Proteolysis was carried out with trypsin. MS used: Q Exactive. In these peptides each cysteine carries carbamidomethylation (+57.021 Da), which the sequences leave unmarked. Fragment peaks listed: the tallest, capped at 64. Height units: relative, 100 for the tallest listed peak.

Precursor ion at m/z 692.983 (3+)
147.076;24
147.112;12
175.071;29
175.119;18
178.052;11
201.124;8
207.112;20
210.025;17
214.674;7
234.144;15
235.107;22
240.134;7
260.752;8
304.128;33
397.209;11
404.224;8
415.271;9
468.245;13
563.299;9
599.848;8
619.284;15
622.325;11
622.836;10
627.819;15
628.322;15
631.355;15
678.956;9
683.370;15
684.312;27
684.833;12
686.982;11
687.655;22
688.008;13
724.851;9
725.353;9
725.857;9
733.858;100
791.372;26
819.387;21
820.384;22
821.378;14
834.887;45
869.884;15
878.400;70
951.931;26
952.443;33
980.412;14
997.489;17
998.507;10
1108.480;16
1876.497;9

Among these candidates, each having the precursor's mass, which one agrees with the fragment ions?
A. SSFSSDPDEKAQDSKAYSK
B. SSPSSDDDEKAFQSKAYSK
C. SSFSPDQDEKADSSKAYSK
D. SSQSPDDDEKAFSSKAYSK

The answer is SSFSSDPDEKAQDSKAYSK, option A. Matched b and y ions: 14 for A, 7 for B, 9 for C and 7 for D.

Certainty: 0.99
Labelled peaks: 147.112 y1, 234.144 y2, 397.209 y3, 468.245 y4, 683.370 y6, 997.489 y9, 563.299 y10++, 627.819 y11++, 733.858 y13++, 791.372 y14++, 834.887 y15++, 878.400 y16++, 951.931 y17++, 175.071 b2, 724.851 y13-H2O++, 725.353 y13-NH3++, 869.884 y16-NH3++, 304.128 b3-H2O, 147.076 a2, 686.982 precursor-H2O+++, 207.112 int(SF-CO), 235.107 int(SF), 628.322 y11++ iso1, 725.857 y13-NH3++ iso1